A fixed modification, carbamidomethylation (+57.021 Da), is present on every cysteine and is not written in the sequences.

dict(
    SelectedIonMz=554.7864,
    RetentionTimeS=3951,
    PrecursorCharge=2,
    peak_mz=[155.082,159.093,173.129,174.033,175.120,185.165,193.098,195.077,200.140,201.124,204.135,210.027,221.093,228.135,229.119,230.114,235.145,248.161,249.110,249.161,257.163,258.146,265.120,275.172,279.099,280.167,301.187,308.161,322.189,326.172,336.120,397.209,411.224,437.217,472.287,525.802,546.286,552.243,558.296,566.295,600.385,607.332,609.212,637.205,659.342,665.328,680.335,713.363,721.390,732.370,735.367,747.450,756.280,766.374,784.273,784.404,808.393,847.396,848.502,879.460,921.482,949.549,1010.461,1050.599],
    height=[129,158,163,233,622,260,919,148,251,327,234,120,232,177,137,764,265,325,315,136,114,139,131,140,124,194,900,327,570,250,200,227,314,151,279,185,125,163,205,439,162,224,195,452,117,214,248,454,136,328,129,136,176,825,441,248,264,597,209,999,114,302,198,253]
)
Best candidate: TQITLDDFR 99%
Modified residues: none
Molecular formula: C48H77N13O17
Error: +2.0 ppm
Intensity explained: 25%
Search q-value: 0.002
Protein's organism: Chlamydomonas reinhardtii
Measured neutral mass: 1107.558 Da
Termini: one end was not made by the enzyme
Annotated peaks: 175.120: y1; 322.189: y2; 437.217: y3; 552.243: y4; 665.328: y5; 766.374: y6; 879.460: y7; 230.114: b2; 326.172: b3-NH3

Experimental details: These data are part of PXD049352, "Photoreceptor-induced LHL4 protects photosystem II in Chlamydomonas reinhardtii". organism=Chlamydomonas reinhardtii. Mildly lysed cells crosslinked with DMTMM, thylakoids purified and separated by BN-PAGE; LHL4 bands excised, re-crosslinked, in-gel digested; 180 min LC gradient, Orbitrap Exploris 480, stepped HCD, charge 3-8. Proteolysis was carried out with trypsin. Tandem mass spectra were obtained on Orbitrap Exploris 480.